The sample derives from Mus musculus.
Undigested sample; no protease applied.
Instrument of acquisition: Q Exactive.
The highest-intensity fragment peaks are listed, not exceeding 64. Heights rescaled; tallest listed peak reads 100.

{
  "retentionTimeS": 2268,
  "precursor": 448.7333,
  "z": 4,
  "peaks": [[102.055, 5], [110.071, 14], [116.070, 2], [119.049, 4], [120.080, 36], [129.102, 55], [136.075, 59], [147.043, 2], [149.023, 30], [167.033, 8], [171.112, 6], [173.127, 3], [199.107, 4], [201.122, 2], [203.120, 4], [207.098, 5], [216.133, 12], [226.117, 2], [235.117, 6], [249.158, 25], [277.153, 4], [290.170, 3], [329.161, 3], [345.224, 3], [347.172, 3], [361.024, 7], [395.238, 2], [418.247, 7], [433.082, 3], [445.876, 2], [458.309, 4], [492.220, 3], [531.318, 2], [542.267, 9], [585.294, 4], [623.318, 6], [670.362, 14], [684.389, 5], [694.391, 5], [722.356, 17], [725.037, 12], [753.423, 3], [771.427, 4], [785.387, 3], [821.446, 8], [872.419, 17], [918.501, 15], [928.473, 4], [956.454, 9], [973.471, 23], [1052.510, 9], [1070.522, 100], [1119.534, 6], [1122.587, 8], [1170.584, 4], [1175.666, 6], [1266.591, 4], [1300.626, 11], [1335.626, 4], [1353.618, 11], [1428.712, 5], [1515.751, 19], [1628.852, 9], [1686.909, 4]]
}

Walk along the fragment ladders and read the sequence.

The precursor ion at m/z 448.7333 carries charge 4+, so its neutral mass is 1790.904 Da.

y-ion series, C-terminus onward, starting at 19.018 (water plus a proton):
y? 542.267: +523.249 = a gap, left open
y? 670.362: +128.095 = K
y? 785.387: +115.025 = D
y? 872.419: +87.032 = S
y? 973.471: +101.052 = T
y? 1070.522: +97.051 = P
y? 1300.626: +230.104 = a mass that would fit E + T, or M + V
y? 1428.712: +128.086 = K
y? 1515.751: +87.039 = S
From the final y ion to the whole peptide (MH+): 276.16 = a mass that would fit L/I + Y

Reading from the N-terminal end, the b series starts at a proton (1.007):
b2 277.153: +276.146 = a mass that would fit L/I + Y
b? 623.318: +346.165 = a gap, left open

Given the precursor mass, the b ion at 623.318 and the y ion at 1300.626 break bonds that are 131.03 apart: M
Given the precursor mass, the b ion at 623.318 and the y ion at 1070.522 break bonds that are 99.08 apart: V

What the steps support is (276.146 Da)SKMVPTSDK(523.249 Da); they leave the rest open.

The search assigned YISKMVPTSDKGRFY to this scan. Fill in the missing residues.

276.146: YI, 276.147 by calculation
523.249: GRFY, 523.254 by calculation
The whole peptide comes to 1790.903 Da, against 1790.904 measured.

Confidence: 0.99
Interpreted peaks: 1070.52 = y9, 136.08 = Y immonium, 120.08 = F immonium, 249.16 = a2, 973.47 = y8, 1515.75 = y13, 872.42 = y7, 670.36 = y5, 216.13 = internal-SK, 1300.63 = y11, 542.27 = y4, 1052.51 = y9-H2O, 623.32 = b5, 171.11 = internal-PT-CO, 1428.71 = y12, 277.15 = b2, 199.11 = internal-PT, 585.29 = y10^2+, 347.17 = internal-SKM, 785.39 = y6, 173.13 = internal-IS-CO, 329.16 = internal-SKM-H2O, 201.12 = internal-IS